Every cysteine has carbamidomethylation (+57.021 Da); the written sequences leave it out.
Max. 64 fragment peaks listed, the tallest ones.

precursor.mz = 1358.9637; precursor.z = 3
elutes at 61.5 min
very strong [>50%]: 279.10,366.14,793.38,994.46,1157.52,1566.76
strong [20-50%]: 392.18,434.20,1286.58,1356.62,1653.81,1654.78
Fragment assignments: [(434.20, "y4"), (793.38, "y7"), (994.46, "y10"), (1157.52, "y11"), (1356.62, "y13"), (1566.76, "y15"), (1653.81, "y16"), (279.10, "b2"), (392.18, "b3")]
Top hit: DYLQSESCSLSSEQHDITIDLSPLAQYGGSPYVSDGR
Estimated probability: 0.90
Lower-ranked matches: -
Modified residues: only the fixed ones; Share of listed intensity explained: 81%; Source protein: Cation-independent mannose-6-phosphate receptor (Igf2r, Q07113); Organism: Mus musculus; Neutral mass: 4073.869 Da; Order not shown by the fragments: D1-Y2, Q4-L21, P23-L24, A25-Q26, G28-S30, P31-V33, S34-R37

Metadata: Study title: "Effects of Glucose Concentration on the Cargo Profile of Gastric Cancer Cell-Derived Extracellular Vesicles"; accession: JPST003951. Sample origin: Mus musculus. Sample conditions: strain: GAN-KP gastric cancer cells; material: extracellular vesicles from conditioned medium. Proteins were cut into peptides with trypsin. The measurements were made on Q Exactive.